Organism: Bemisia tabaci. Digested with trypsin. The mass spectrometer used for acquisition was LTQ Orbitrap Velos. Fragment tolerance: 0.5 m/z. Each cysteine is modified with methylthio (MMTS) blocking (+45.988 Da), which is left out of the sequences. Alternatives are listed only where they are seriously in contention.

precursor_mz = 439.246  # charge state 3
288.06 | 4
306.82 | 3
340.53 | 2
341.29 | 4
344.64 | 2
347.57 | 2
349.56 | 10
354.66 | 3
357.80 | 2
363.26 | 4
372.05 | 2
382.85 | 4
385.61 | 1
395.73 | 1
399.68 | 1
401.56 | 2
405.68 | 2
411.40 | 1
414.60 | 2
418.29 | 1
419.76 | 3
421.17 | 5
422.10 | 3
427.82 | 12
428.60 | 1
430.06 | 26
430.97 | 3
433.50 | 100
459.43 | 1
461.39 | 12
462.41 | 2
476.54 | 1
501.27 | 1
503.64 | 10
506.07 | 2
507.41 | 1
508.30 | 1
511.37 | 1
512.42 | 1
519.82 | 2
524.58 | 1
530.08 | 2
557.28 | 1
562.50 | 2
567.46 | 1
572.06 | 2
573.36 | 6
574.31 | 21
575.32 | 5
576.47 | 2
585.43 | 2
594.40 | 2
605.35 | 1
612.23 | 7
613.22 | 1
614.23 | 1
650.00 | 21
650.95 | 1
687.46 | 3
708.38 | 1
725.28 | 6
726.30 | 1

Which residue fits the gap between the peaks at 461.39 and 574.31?
The residue mass of leucine or isoleucine (L/I) is 113.08, which matches the gap of 112.92.

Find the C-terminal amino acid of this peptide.
Residue: lysine (K).

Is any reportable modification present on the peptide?
No, nothing to report.

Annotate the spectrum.
461.39 y4, 574.31 y5, 687.46 y6, 433.50 precursor-18^3, 462.41 y4+i, 575.32 y5+i

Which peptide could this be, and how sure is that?
QEKDQILNSLK 0.99

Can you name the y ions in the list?
y4, y5 and y6.

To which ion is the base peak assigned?
m/z 433.50 is identified as precursor-18^3, representing the whole peptide after loss of water.